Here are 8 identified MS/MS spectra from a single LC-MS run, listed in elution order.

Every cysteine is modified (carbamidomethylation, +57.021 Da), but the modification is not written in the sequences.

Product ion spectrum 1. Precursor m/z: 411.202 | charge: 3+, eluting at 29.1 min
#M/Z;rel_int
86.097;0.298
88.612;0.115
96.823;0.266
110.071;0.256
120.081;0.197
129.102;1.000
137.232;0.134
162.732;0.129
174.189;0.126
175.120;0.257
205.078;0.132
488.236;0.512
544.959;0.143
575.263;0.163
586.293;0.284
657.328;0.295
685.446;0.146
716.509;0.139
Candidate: SRVENASPKDE
Reliability: probable, 90%
Modifications: none
Chemical formula: C49H82N16O21
Protein's organism: Escherichia coli
Peak assignments: 488.236 y4; 575.263 y5; 586.293 b5; 657.328 b6

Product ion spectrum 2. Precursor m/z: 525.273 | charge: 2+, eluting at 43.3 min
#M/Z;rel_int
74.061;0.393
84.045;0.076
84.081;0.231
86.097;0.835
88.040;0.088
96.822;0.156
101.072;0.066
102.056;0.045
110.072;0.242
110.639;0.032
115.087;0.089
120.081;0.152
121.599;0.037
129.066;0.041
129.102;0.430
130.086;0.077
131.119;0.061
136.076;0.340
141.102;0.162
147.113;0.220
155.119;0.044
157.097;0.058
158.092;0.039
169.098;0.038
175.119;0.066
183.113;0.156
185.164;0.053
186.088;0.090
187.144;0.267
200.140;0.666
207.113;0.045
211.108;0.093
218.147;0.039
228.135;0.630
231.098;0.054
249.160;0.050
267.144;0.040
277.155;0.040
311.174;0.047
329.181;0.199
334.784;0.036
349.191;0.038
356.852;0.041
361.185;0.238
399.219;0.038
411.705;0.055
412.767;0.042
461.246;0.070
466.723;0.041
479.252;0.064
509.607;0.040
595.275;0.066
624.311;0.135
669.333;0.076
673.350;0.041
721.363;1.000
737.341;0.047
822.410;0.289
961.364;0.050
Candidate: NLTPYQSAR
Reliability: confident, 99%
Modifications: none
Chemical formula: C45H72N14O15
Protein's organism: Escherichia coli
Peak assignments: 74.061 immonium T; 84.045 immonium Q-NH3; 86.097 immonium L/I; 101.072 immonium Q; 136.076 immonium Y; 158.092 y1-NH3; 175.119 y1; 200.140 a2; 211.108 b2-NH3; 228.135 b2; 311.174 b3-H2O; 329.181 b3; 361.185 y6++; 411.705 y7++; 461.246 y4; 624.311 y5; 721.363 y6; 822.410 y7

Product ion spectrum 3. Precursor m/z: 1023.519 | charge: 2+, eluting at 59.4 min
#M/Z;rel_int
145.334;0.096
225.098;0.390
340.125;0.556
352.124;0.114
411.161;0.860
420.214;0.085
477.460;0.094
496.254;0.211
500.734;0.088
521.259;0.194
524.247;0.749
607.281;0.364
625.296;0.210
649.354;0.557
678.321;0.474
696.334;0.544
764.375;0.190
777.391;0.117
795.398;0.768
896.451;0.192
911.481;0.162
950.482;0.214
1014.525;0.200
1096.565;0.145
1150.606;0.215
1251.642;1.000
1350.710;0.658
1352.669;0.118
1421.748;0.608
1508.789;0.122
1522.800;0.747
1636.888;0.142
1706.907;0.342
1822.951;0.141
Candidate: SHDALTAVTSLSVDKTSGEK
Reliability: confident, 99%
Modifications: none
Chemical formula: C85H144N24O34
Protein's organism: Escherichia coli
Peak assignments: 225.098 b2; 340.125 b3; 411.161 b4; 420.214 y4; 496.254 a5; 521.259 y5; 524.247 b5; 607.281 b6-H2O; 625.296 b6; 649.354 y6; 678.321 b7-H2O; 696.334 b7; 764.375 y7; 777.391 b8-H2O; 795.398 b8; 896.451 b9; 911.481 y18++; 950.482 y9; 1014.525 precursor-H2O++; 1096.565 b11; 1150.606 y11; 1251.642 y12; 1350.710 y13; 1421.748 y14; 1522.800 y15; 1706.907 y17

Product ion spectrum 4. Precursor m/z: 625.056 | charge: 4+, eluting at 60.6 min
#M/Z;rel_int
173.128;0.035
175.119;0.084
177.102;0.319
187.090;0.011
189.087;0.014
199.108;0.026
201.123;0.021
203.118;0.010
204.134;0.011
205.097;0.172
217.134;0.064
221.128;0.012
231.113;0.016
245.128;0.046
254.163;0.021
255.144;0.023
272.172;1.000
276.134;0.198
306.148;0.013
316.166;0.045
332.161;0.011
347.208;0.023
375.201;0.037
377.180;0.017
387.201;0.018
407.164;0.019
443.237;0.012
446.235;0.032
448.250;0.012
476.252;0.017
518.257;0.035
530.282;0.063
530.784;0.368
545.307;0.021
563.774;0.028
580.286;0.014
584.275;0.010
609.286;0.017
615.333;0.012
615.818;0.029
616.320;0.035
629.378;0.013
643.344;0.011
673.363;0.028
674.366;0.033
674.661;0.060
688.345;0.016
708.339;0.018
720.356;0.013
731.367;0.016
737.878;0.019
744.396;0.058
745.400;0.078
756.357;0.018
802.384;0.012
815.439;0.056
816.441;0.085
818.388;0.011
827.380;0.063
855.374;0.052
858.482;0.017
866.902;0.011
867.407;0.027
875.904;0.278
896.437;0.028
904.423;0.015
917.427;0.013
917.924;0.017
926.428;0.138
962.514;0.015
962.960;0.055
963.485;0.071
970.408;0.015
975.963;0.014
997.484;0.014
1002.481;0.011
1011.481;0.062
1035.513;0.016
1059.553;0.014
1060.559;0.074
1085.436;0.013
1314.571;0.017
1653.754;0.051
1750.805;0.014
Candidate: GFAVTPPELTKDDERYPGHDPR
Reliability: probable, 90%
Modifications: none
Chemical formula: C110H165N31O36
Protein's organism: Escherichia coli
Peak assignments: 173.128 int(VT-CO); 175.119 y1; 177.102 a2; 187.090 b2-H2O; 199.108 int(TP); 201.123 int(VT); 205.097 b2; 254.163 y2-H2O; 255.144 y2-NH3; 272.172 y2; 276.134 b3; 347.208 a4; 375.201 b4; 387.201 y3; 407.164 int(PGHD); 476.252 b5; 563.774 y9++; 674.661 y17+++; 708.339 y18+++; 962.960 y16++; 997.484 y8; 1002.481 y17-H2O++; 1011.481 y17++
Likely co-fragmented peptide: STPFAAQVAAER (2+), giving 189.087 b2; 446.235 y4; 545.307 y5; 673.363 y6; 744.396 y7; 815.439 y8; 1059.553 y10

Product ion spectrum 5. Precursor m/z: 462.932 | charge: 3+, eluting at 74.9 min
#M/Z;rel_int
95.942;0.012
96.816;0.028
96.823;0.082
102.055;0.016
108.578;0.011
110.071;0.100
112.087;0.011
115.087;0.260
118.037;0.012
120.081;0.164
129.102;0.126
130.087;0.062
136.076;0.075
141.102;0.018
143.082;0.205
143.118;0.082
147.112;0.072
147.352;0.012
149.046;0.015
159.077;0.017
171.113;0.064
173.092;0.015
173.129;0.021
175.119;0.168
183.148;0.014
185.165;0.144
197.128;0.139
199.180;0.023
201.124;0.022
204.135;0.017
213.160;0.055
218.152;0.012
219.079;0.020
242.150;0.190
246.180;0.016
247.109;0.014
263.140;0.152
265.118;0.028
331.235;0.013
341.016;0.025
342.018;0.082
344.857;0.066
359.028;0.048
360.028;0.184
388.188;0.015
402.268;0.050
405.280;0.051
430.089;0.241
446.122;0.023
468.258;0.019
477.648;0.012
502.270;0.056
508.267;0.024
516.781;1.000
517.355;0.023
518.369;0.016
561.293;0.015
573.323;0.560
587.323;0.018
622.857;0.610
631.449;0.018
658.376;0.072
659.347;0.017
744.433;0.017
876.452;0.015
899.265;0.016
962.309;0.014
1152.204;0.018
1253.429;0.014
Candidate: AVAVRRVTENSGK
Reliability: probable, 90%
Modifications: none
Chemical formula: C57H103N21O19
Protein's organism: Escherichia coli
Peak assignments: 102.055 immonium E; 112.087 immonium R-NH3; 129.102 y1-H2O; 130.087 y1-NH3; 143.118 a2; 147.112 y1; 171.113 b2; 204.135 y2; 242.150 b3; 573.323 y10++; 658.376 y12++

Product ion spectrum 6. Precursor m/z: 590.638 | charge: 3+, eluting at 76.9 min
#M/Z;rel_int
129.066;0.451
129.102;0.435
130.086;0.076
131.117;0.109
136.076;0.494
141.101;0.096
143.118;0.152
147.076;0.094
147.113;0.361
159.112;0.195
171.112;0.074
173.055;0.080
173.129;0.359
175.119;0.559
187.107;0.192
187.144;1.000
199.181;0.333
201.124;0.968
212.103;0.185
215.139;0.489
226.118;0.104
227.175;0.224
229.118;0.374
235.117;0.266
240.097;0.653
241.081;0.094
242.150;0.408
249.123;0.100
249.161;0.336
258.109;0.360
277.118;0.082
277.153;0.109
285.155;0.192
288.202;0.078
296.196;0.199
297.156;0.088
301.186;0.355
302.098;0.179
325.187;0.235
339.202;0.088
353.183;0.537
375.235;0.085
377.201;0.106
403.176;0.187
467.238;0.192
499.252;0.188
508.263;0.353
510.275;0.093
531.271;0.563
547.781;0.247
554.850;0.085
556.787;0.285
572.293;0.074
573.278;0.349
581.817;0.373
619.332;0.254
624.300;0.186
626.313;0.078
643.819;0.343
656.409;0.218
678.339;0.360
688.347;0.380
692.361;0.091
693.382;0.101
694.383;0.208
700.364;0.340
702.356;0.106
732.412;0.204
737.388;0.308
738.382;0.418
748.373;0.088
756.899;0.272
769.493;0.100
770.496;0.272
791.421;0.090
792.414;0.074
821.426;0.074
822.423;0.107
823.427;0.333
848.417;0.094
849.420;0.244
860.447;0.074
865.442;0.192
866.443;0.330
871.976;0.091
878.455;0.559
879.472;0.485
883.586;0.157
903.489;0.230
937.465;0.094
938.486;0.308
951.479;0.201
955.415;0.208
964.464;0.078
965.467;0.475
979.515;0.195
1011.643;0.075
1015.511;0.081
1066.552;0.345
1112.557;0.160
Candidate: EQLLSSPHSLFPVCR
Reliability: confident, 99%
Modifications: only the fixed ones
Chemical formula: C78H124N22O23S
Protein's organism: Escherichia coli
Peak assignments: 175.119 y1; 240.097 b2-H2O; 241.081 b2-NH3; 258.109 b2; 353.183 b3-H2O; 499.252 y8-H2O++; 508.263 y8++; 531.271 y4; 547.781 y9-H2O++; 556.787 y9++; 643.819 y11++; 678.339 y5; 700.364 y12++; 737.388 b7-H2O; 756.899 y13++; 791.421 y6; 860.447 y7-H2O; 878.455 y7; 1015.511 y8; 1112.557 y9

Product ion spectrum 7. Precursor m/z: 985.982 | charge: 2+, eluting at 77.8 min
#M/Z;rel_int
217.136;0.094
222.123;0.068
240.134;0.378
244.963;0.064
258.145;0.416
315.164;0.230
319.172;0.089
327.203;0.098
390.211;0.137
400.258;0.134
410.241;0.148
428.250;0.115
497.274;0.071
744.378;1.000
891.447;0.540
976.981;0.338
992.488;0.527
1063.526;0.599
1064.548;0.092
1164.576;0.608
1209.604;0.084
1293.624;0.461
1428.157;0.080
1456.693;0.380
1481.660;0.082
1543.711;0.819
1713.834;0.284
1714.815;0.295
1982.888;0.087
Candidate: EKGISYETATFPWAASGR
Reliability: confident, 99%
Modifications: none
Chemical formula: C89H131N23O28
Protein's organism: Escherichia coli
Peak assignments: 240.134 b2-H2O; 258.145 b2; 315.164 b3; 319.172 y3; 390.211 y4; 400.258 a4; 410.241 b4-H2O; 428.250 b4; 497.274 b5-H2O; 744.378 y7; 891.447 y8; 976.981 precursor-H2O++; 992.488 y9; 1063.526 y10; 1164.576 y11; 1293.624 y12; 1456.693 y13; 1543.711 y14; 1713.834 y16

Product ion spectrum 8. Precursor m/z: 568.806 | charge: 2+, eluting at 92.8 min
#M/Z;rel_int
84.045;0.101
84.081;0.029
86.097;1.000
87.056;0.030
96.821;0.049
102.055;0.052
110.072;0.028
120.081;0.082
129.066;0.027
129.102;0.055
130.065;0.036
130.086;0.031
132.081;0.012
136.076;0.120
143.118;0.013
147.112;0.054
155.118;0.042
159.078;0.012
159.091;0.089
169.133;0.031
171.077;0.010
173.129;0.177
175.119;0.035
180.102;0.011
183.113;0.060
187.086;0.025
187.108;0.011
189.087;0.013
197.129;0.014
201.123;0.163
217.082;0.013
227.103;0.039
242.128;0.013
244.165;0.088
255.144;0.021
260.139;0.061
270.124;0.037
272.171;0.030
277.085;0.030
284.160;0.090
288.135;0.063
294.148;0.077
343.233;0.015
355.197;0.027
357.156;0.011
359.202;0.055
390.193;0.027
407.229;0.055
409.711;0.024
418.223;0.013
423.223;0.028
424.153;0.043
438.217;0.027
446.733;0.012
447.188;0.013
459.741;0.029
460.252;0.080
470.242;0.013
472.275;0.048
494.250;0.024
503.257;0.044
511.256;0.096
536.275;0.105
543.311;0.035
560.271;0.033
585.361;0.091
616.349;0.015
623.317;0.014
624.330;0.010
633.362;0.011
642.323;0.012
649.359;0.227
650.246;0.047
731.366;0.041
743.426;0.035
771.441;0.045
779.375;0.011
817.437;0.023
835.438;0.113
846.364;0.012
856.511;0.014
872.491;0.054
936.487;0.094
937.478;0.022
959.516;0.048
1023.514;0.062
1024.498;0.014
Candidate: ISTWLELM[+15.9949]K
Reliability: confident, 99%
Modifications: oxidation on M8
Chemical formula: C52H85N11O15S
Protein's organism: Escherichia coli
Peak assignments: 84.045 immonium E-H2O; 84.081 immonium K-NH3; 86.097 immonium L/I; 102.055 immonium E; 129.102 y1-H2O; 130.086 y1-NH3; 147.112 y1; 159.091 immonium W; 171.077 int(ST-H2O); 173.129 a2; 183.113 b2-H2O; 189.087 int(ST); 201.123 b2; 260.139 int(TW-CO); 270.124 int(TW-H2O); 284.160 b3-H2O; 288.135 int(TW); 294.148 y2; 343.233 y3-CH4SO; 407.229 y3; 409.711 y6-NH3++; 418.223 y6++; 459.741 y7-H2O++; 470.242 b4-H2O; 503.257 y8-H2O++; 536.275 y4; 585.361 y5-CH4SO; 649.359 y5; 771.441 y6-CH4SO; 835.438 y6; 872.491 y7-CH4SO; 936.487 y7; 959.516 y8-CH4SO; 1023.514 y8
Likely co-fragmented peptide: M[+15.9949]EFPEPVISIAVEPK (3+), giving 244.165 y2; 277.085 b2; 424.153 b3; 472.275 y4; 543.311 y5; 650.246 b5; 743.426 y7; 846.364 b7; 856.511 y8

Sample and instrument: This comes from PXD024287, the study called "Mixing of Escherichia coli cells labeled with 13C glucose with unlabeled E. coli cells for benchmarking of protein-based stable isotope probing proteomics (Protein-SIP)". The biological source of the sample is Escherichia coli. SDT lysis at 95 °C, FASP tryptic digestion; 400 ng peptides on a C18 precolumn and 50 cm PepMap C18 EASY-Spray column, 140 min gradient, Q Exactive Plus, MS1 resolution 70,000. Sample conditions: strain: K-12; material: cell pellet; medium: M9 minimal medium with glucose. Digestion protease: trypsin. Recorded with HCD fragmentation (instrument: Q Exactive Plus).